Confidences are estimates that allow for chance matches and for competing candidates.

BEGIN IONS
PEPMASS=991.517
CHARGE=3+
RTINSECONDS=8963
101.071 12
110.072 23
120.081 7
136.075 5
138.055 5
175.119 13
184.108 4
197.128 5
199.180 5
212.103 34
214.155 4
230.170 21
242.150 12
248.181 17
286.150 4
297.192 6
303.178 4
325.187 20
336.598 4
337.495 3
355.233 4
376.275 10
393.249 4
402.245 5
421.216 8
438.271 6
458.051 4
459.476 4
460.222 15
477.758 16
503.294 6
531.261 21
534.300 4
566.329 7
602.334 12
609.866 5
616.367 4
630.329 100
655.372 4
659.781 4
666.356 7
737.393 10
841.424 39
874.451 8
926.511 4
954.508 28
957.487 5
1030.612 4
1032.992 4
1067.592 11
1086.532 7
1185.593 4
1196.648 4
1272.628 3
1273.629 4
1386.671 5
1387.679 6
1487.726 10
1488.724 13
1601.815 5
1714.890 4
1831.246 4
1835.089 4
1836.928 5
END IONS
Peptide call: [TMT6plex]-DDAVPNLIQLITNSVEM[Oxidation]HAYTVQR (0.99)
Matched intensity: 77% | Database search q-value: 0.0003 | Species: Mus musculus | Order not shown by the fragments: D1-D2, P5-N6, Q9-M17
Peak annotations: y1 at 175.119, y2 at 303.178, y3 at 402.245, y4 at 503.294, y5 at 666.356, y6 at 737.393, y7 at 874.451, b2 at 460.222, b3 at 531.261, b4 at 630.329, b6 at 841.424, b7 at 954.508, b8 at 1067.592, y2-NH3 at 286.150, y8-CH4SO at 957.487, y9-CH4SO at 1086.532, y10-CH4SO at 1185.593, y11-CH4SO at 1272.628, y12-CH4SO at 1386.671, y13-CH4SO at 1487.726, a4 at 602.334, a7 at 926.511, internal-PN-CO at 184.108, internal-VP at 197.128, internal-PN at 212.103, internal-IQ-CO at 214.155, internal-IQ at 242.150, internal-PNL at 325.187, internal-LIQ at 355.233, internal-PNLI at 438.271, internal-PNLIQ at 566.329, Imm-Q at 101.071, Imm-H at 110.072, Imm-Y at 136.075, whole tag at 230.170, y11-CH4SO 13C at 1273.629, y12-CH4SO 13C at 1387.679, y13-CH4SO 13C at 1488.724

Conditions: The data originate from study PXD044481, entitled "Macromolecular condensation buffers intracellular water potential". Organism of origin: Mus musculus. Recorded for this sample: material: primary lung fibroblasts; tmt channels: control, hypoosmotic, hyperosmotic, low temperature, high temperature (duplicates) mixed in one run. The proteins underwent trypsin digestion. The instrument was Q Exactive, and the fragmentation method was HCD.